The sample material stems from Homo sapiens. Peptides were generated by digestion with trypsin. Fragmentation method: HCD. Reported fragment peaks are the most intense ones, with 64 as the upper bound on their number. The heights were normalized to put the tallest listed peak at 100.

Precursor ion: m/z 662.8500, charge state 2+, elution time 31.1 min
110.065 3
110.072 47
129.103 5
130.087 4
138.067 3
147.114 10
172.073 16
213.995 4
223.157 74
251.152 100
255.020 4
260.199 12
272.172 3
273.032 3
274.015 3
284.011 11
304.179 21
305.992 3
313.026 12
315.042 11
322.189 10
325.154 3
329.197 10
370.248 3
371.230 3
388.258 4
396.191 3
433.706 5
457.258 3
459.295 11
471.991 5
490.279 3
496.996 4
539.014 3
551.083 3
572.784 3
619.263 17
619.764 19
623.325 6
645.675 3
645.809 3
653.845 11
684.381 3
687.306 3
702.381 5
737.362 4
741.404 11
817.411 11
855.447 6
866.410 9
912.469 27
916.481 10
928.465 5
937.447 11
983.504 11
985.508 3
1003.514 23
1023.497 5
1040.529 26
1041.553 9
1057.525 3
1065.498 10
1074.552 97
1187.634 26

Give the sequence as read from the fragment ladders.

The precursor m/z of 662.8500 at charge 2+ translates to a neutral mass of 1323.685 Da.

y series, C-terminal end first, starting from the mass of water plus a proton (19.018):
y1 147.114: +128.096 = K
y2 260.199: +113.085 = L/I
y3 388.258: +128.059 = Q
y4 459.295: +71.037 = A
y6 702.381: +243.086 = a gap that may be D + Q, or E + N, or G + W (this step gives no order)
y7 817.411: +115.030 = D
y8 916.481: +99.070 = V
y9 1003.514: +87.033 = S
y10 1074.552: +71.038 = A
y11 1187.634: +113.082 = L/I
Last y ion to whole peptide (MH+): 137.06 = H

b series (read from the N-terminus; start 1.007, a proton):
b2 251.152: +250.145 = a gap that may be H + L/I (this step gives no order)
b3 322.189: +71.037 = A
b(n) 623.325: +301.136 = an unassigned stretch
b(n) 737.362: +114.037 = N
b(n) 866.410: +129.048 = E
b(n) 937.447: +71.037 = A
b(n) 1065.498: +128.051 = Q
The last b ion falls 241.18 short of MH+ minus water, which corresponds to a gap that may be K + L/I (this step gives no order)

The peptide assignment is HLASVDNEAQLK, for which the calculated mass is 1323.678 Da. The mass differences alone cannot distinguish L from I.

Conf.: 0.99
Peaks accounted for:
H immonium 110.072
y1-18 129.103
y1-17 130.087
y1 147.114
a2 223.157
b2 251.152
y2 260.199
b3-18 304.179
b3 322.189
y3-18 370.248
y3-17 371.230
y3 388.258
b8^2 433.706
y4 459.295
b5-18 490.279
b6 623.325
p-18^2 653.845
y6 702.381
b7 737.362
y7 817.411
b8 866.410
y8 916.481
b9 937.447
y9-18 985.508
y9 1003.514
y10-17 1057.525
b10 1065.498
y10 1074.552
y11 1187.634